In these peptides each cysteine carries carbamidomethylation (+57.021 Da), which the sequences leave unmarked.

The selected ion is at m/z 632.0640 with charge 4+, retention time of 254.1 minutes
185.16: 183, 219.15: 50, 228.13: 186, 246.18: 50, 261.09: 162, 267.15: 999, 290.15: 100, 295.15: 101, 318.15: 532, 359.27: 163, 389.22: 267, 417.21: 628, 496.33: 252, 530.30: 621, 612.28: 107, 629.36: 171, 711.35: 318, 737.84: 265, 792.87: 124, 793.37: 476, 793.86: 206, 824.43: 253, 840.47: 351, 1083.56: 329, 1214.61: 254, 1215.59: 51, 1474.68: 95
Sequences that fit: {"FFPGYVLVQMEMNEGTWHLVK": "very strong, 99%"}
PTMs: none; Elemental formula: C119H173N27O30S2; Theoretical neutral mass: 2524.2283 Da; Matched intensity: 88%; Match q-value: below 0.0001; From protein: Transcription termination/antitermination protein NusG (nusG, Q88QP6); Position in protein: 60-80; Taxon: Pseudomonas putida; Observed mass: 2524.227 Da
Peak labels: 267.15 (a2) | 417.21 (int(PGYV)) | 530.30 (int(PGYVL)) | 318.15 (int(PGY)) | 793.37 (y13-17^2+) | 840.47 (y7) | 1083.56 (y9) | 711.35 (b6) | 737.84 (y12^2+) | 1214.61 (y10) | 824.43 (b7) | 496.33 (y4) | 228.13 (int(VQ)) | 629.36 (int(PGYVLV)) | 359.27 (y3) | 261.09 (int(ME)) | 792.87 (y13-18^2+) | 612.28 (b5) | 295.15 (b2) | 1474.68 (y12) | 246.18 (y2)

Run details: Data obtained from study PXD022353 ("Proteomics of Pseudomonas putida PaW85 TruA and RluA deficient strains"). In terms of species, the sample is from Pseudomonas putida KT2440. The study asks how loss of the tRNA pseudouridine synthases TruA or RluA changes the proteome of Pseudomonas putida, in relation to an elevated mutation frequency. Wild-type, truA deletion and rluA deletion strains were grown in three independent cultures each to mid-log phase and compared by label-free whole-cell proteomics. Experimental condition: strain: PaW85 (KT2440 isogenic); material: whole cells; genotype: rluA deletion; medium: M9 glucose + casamino acids; time: mid-log phase. Proteolytic enzyme: trypsin. The spectra were recorded on LTQ Orbitrap XL.